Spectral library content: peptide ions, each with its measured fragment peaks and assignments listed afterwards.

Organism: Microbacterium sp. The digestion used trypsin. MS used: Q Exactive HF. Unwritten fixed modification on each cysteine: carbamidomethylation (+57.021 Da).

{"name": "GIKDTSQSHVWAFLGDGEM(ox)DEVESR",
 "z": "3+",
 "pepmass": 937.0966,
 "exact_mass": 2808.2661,
 "moz": [233.1650, 258.1239, 262.1506, 391.1920, 405.1918, 414.2370, 463.7388, 490.2603, 619.3042, 729.3621, 734.3325, 755.3301, 817.3787, 881.3685, 883.4210, 954.4700, 1003.4307, 1010.4147, 1012.4403, 1053.5320, 1067.4347, 1068.4247, 1118.4596, 1140.5470, 1175.4822, 1182.4486, 1221.4807, 1239.4736, 1288.5651, 1310.6404, 1352.5654, 1435.6388, 1457.7017, 1458.7286, 1499.6309, 1506.6792, 1570.6801, 1692.7483, 1693.7495, 1756.7528],
 "int": [8.5, 14.0, 46.6, 27.8, 9.8, 17.8, 7.9, 24.0, 28.9, 7.3, 16.9, 13.1, 13.9, 16.7, 10.3, 18.3, 30.7, 9.1, 14.5, 22.5, 40.8, 21.2, 12.1, 7.5, 64.3, 17.6, 9.3, 100.0, 22.2, 13.5, 32.1, 16.4, 9.8, 8.4, 23.8, 9.9, 22.2, 9.8, 11.3, 17.5],
 "annotation": ["", "int WA", "y(2)", "y(3)", "int WAF", "b(4)", "", "y(4)", "y(5)", "b(13)(2+)", "y(6)", "", "", "y(7)", "", "b(9)", "y(9)-CH4SO", "y(8)", "", "b(10)", "y(9)", "", "y(10)-CH4SO", "", "y(11)-CH4SO", "y(10)", "y(11)-H2O", "y(11)", "y(12)-CH4SO", "b(12)", "y(12)", "y(13)-CH4SO", "b(13)", "", "y(13)", "y(14)-CH4SO", "y(14)", "y(15)-CH4SO", "y(15)-CH4SO 13C", "y(15)"]}
Probability: 99%

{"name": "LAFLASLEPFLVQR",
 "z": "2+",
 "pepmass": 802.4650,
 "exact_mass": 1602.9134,
 "moz": [120.0812, 123.3097, 175.1194, 185.1290, 191.1187, 249.2020, 302.4873, 332.1970, 759.4558, 760.4559, 835.4417, 888.5065, 1089.6132, 1159.6499, 1160.6530],
 "int": [100.0, 8.8, 11.6, 31.6, 9.0, 9.2, 9.6, 28.1, 16.9, 29.3, 36.1, 11.7, 44.7, 11.4, 18.3],
 "annotation": ["Imm-F", "", "y(1)", "b(2)", "", "", "", "b(3)", "y(6)", "", "", "y(7)", "b(10)", "y(10)", ""]}
Probability: 99%